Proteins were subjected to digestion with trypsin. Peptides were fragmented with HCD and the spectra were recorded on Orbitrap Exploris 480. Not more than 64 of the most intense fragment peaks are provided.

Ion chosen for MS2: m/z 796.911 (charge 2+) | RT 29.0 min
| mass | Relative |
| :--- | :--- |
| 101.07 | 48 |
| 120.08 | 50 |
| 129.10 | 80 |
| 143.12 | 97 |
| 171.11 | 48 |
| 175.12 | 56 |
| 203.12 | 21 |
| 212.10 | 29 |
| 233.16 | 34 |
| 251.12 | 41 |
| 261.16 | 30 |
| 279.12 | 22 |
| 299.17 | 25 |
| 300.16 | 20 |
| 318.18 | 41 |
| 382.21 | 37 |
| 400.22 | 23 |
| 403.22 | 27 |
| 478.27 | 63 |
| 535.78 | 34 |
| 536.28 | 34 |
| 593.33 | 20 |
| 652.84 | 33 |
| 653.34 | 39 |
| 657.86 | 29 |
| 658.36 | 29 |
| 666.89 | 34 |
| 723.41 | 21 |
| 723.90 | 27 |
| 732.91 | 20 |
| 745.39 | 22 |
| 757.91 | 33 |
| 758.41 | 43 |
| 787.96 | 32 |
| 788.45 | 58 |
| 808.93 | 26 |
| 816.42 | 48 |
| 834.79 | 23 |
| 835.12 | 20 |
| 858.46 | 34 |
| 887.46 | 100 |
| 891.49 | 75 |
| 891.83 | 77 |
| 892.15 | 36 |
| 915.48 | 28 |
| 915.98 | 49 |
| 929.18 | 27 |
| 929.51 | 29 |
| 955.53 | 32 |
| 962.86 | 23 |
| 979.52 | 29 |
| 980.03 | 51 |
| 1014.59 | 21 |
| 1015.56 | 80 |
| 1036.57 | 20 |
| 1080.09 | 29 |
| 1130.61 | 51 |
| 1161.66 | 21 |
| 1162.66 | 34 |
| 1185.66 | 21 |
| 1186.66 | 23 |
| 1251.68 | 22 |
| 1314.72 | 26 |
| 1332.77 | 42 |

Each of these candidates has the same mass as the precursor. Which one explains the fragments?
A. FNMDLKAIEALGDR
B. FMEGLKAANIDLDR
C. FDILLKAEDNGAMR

Best fit: B
Ion types: b and y; matched: 1 for A, 11 for B and 1 for C.

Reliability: 0.99
What each peak is:
120.08 → immonium F
175.12 → y1
251.12 → a2
279.12 → b2
299.17 → int. ANI
300.16 → int. EGL
403.22 → y3
593.33 → y11++
657.86 → y12++
658.36 → y12++ iso1
745.39 → y6
816.42 → y7
887.46 → y8
1015.56 → y9
1185.66 → y11
1186.66 → y11 iso1
1314.72 → y12